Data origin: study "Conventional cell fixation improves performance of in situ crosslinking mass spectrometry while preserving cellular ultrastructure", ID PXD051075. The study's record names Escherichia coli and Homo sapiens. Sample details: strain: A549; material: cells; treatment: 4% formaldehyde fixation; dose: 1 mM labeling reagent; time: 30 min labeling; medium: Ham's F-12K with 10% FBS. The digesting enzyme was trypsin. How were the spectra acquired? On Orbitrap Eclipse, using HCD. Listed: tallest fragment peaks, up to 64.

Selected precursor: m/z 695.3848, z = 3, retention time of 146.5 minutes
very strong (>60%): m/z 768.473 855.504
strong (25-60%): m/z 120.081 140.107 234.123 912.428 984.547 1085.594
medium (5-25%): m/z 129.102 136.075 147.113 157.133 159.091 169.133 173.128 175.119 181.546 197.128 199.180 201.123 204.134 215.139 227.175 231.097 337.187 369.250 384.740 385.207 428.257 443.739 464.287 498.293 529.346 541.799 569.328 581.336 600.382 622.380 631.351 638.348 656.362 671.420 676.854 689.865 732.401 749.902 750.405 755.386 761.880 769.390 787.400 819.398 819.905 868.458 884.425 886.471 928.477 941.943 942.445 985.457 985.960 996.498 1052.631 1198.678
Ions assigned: {"y1+ +R": 175.119, "y4+ +LQL": 529.346, "y5+ +A": 600.382, "y6+ +A": 671.420, "y7+ +P": 768.473, "y7++": 384.740, "y8+ +S": 855.504, "y8++": 428.257, "y9+ +E": 984.547, "y10+ +T": 1085.594, "y11+ +I": 1198.678, "b3+ +ALK(+56.03)": 369.250, "b4+ +E": 498.293, "b5+ +A": 569.328, "b6+ +S": 656.362, "b7+ +M": 787.400, "b8+ +V": 886.471, "b8++": 443.739, "y14-NH3++": 749.902, "b6-H2O+": 638.348, "b7-H2O+": 769.390, "b8-H2O+": 868.458, "b10-H2O++": 541.799, "a2+": 157.133, "int(IT-H2O)": 197.128, "int(IT)": 215.139, "int(TE)": 231.097, "int(K(+56.03)EA)": 385.207, "y14-NH3++ isotope": 750.405}
Proposed peptides:
* ALK(+56.03)EASMVITESPAALQLR: 85%
Chemical formula: C91H158N24O29S | Theoretical neutral mass: 2083.1347 Da | Mass error: -1.0 ppm | Share of listed intensity explained: 52% | Backbone bonds with an ion: 14 of 18 | Source protein: Stomatin (STOM, P27105) | Protein positions: 233-251 | Taxon: Homo sapiens | Observed mass: 2083.133 Da | Stretches of unproven order: A1-K3, L16-L18